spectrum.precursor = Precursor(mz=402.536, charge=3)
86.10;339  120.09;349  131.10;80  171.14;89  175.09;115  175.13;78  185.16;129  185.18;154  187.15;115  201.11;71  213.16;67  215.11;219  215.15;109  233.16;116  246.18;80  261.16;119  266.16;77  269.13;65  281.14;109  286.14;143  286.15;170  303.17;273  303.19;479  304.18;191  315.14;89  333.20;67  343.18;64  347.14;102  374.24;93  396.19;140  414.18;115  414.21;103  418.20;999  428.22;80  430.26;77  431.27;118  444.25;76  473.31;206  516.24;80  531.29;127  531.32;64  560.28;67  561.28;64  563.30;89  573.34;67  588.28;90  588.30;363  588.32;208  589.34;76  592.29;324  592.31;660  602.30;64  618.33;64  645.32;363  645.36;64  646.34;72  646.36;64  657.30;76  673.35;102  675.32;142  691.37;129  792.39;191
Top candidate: VDAQFGGIDQR
Confidence: fairly confident
Mods: none
Elemental formula: C51H80N16O18
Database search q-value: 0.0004
From protein: Tyrosine--tRNA ligase, cytoplasmic (YARS1, P54577)
Location: 179-189
Marked peaks: b2 215.11, b3 286.14, y2-NH3 286.15, y2 303.17, b4-H2O 396.19, b4 414.18, y3 418.20, y4 531.29, y5 588.30, y6 645.32, b7-H2O 657.30, y7 792.39

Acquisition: The material is from Homo sapiens. Deep one-shot shotgun proteome profiling of a human induced pluripotent stem cell line using a two-meter monolithic silica C18 capillary column without prefractionation. Measurements were done in triplicate to build a customized protein database; there are no experimental groups. Sample details: strain: induced pluripotent stem cell line 606A1, passage 46; material: cell lysate. Enzyme: trypsin. Source instrument: TripleTOF 5600.